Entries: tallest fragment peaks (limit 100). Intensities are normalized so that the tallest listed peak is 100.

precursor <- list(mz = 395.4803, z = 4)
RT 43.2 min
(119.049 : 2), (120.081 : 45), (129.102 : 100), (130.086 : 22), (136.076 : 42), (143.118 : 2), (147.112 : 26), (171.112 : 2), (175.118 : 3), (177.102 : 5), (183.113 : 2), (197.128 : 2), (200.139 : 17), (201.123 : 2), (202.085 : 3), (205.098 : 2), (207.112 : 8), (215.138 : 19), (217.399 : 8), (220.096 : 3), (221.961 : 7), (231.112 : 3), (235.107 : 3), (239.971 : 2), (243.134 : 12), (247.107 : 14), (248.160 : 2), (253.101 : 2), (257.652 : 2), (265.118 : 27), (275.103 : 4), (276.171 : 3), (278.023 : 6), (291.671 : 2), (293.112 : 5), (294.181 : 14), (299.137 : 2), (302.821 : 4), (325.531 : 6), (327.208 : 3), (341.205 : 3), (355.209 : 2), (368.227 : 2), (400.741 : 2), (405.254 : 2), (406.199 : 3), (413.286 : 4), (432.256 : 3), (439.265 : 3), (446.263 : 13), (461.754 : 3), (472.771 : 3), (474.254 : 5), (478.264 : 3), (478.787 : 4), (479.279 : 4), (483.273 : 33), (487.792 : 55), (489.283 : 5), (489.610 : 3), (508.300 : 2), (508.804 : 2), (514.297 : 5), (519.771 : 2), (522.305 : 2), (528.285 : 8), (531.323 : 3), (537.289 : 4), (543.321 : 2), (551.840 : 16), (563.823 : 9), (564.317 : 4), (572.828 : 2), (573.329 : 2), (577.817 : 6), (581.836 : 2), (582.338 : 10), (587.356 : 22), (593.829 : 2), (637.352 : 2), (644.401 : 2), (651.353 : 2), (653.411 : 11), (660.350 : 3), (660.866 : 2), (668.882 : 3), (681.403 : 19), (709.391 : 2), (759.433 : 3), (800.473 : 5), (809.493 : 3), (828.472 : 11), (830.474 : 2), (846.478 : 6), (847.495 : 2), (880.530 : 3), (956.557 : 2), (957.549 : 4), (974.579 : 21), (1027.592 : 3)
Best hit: IEYAKPTRLNVFK (prob. 0.99)
Chemical formula: C74H119N19O19; Cleavages seen: 8 of 12; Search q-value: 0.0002; From protein: Heterogeneous nuclear ribonucleoprotein L (Hnrnpl, Q8R081); Position in protein: 262-274; Measured neutral mass: 1577.892 Da
Fragment matches: y1 (147.112) | y2 (294.181) | y3(2+) (197.128) | y7(2+) (439.265) | y8 (974.579) | y8(2+) (487.792) | y8(3+) (325.531) | y9(2+) (551.840) | y9(3+) (368.227) | y10(2+) (587.356) | y11(3+) (446.263) | b2 (243.134) | b3 (406.199) | b10(2+) (593.829) | b12(3+) (478.264) | y1-18 (129.102) | y1-17 (130.086) | y2-18 (276.171) | y4-18 (489.283) | y8-18 (956.557) | y8-17 (957.549) | y8-18(2+) (478.787) | y8-17(2+) (479.279) | y9-17(2+) (543.321) | a2 (215.138) | int. AK (200.139) | int. YA-28 (207.112) | int. YA (235.107) | int. EY-28 (265.118) | int. EY-18 (275.103) | int. EY (293.112) | int. PTR (355.209) | int. PTRLN (582.338) | int. PTRLNV (681.403) | F immonium (120.081) | Y immonium (136.076)

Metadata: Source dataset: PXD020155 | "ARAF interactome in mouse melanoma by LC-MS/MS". The sample was prepared from Mus musculus. Experimental condition: strain: NRAS-mutated mouse melanoma cells; material: cultured melanoma cells; medium: HAM F-12 with 10% fetal bovine serum; extract: anti-ARAF immunoprecipitation, on-bead tryptic digest. Digested with trypsin. Fragmentation by HCD; spectra measured on Q Exactive HF-X.